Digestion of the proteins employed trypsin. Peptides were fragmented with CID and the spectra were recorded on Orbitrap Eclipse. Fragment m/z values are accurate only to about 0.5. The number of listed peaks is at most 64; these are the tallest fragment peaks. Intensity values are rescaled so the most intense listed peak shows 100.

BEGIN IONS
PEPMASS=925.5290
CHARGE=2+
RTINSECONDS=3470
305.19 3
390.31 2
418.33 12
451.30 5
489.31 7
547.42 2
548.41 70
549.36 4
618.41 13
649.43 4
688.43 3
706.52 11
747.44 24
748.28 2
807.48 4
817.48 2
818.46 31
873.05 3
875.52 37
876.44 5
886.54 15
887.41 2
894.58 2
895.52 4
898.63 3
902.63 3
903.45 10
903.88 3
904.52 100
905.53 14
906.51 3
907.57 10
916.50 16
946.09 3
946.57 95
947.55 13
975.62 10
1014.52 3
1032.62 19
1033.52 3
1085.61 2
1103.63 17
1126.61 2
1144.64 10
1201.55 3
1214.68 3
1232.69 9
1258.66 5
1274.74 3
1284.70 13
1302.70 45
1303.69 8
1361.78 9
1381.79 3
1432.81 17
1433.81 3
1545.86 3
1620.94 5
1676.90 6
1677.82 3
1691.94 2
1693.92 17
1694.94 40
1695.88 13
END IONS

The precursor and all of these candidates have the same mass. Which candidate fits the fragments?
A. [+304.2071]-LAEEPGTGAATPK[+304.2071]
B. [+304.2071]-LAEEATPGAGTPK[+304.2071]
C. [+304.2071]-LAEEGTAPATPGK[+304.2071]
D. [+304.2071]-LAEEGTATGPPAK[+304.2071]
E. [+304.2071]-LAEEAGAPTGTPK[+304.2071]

E fits best. Matches (b and y ions) = 13 for A, 17 for B, 12 for C, 10 for D and 22 for E.

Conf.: secure, 99%
Fragment assignments: y_1 at 451.30, y_2 at 548.41, y_3 at 649.43, y_4 at 706.52, y_5 at 807.48, y_6 at 904.52, y_7 at 975.62, y_8 at 1032.62, y_9 at 1103.63, y_10 at 1232.69, y_11 at 1361.78, y_12 at 1432.81, b_1 at 418.33, b_2 at 489.31, b_3 at 618.41, b_4 at 747.44, b_5 at 818.46, b_6 at 875.52, b_7 at 946.57, b_9 at 1144.64, b_10 at 1201.55, b_11 at 1302.70, y_4-H2O at 688.43, y_6-H2O at 886.54, y_8-H2O at 1014.52, y_9-H2O at 1085.61, y_10-H2O at 1214.68, b_9-H2O at 1126.61, b_11-H2O at 1284.70, b_12-H2O at 1381.79, a_1 at 390.31, a_11 at 1274.74, prec-H2O++ at 916.50, y_2 13C at 549.36, b_4 13C at 748.28, b_6 13C at 876.44, y_6-H2O 13C at 887.41, y_6 13C at 905.53, b_7 13C at 947.55, y_8 13C at 1033.52, b_11 13C at 1303.69, y_12 13C at 1433.81